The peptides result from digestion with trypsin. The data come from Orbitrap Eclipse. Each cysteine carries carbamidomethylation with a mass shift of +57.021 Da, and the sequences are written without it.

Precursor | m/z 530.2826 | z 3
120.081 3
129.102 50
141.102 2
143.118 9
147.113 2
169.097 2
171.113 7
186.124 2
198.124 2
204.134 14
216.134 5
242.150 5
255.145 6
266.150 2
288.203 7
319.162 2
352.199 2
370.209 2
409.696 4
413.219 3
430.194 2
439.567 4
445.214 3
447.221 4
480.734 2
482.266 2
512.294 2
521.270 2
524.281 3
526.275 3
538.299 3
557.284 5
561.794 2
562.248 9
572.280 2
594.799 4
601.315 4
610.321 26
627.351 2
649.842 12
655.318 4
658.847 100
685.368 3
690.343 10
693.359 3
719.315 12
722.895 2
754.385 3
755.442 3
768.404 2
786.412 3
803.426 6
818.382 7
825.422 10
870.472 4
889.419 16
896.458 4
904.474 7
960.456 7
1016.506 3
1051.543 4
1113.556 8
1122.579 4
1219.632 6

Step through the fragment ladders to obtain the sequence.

Precursor at m/z 530.2826 and 3+, hence neutral mass 1587.826 Da.

Series: y; read from: C-terminus; start: water plus a proton (19.018):
y1 147.113: +128.095 = K
y2 204.134: +57.021 = G
y3 319.162: +115.028 = D
y4 447.221: +128.059 = Q
y5 562.248: +115.027 = D
y6 690.343: +128.095 = K
y7 803.426: +113.083 = L/I
y8 904.474: +101.048 = T
y9 1051.543: +147.069 = F
y10 1122.579: +71.036 = A
y11 1219.632: +97.053 = P
From the last y ion up to MH+: 369.20 = residues left unassigned

The b-ion series, read from the N-terminus, with a start of 1.007 (one proton):
b? 370.209: +369.202 = residues left unassigned
b? 538.299: +168.090 = perhaps A + P (order unknown)
b? 685.368: +147.069 = F
b? 786.412: +101.044 = T

Reading, N- to C-terminus: [gap 369.202]PAFTLKDQDGK (unresolved stretches are given as masses). L is written for L/I.

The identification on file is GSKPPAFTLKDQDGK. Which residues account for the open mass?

Gap 369.202 -> GSKP (369.201)
Its calculated mass is 1587.826 Da, and the precursor gives 1587.826.

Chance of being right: 99%
Annotation:
- 120.081: F immonium
- 129.102: y1-H2O
- 141.102: internal PA-CO
- 147.113: y1
- 169.097: internal PA
- 186.124: y2-H2O
- 198.124: internal SK-H2O
- 204.134: y2
- 216.134: internal SK
- 255.145: b3-H2O
- 266.150: internal PPA
- 319.162: y3
- 352.199: b4-H2O
- 370.209: b4
- 413.219: internal PPAF
- 430.194: y4-NH3
- 439.567: y12(3+)
- 447.221: y4
- 482.266: y13(3+)
- 521.270: b6-NH3
- 524.281: parent-H2O(3+)
- 526.275: y9(2+)
- 538.299: b6
- 561.794: y10(2+)
- 562.248: y5
- 601.315: y11-H2O(2+)
- 610.321: y11(2+)
- 627.351: internal PPAFTL
- 649.842: y12-H2O(2+)
- 658.847: y12(2+)
- 685.368: b7
- 690.343: y6
- 693.359: b13(2+)
- 722.895: y13(2+)
- 768.404: b8-H2O
- 786.412: b8
- 803.426: y7
- 904.474: y8
- 1051.543: y9
- 1122.579: y10
- 1219.632: y11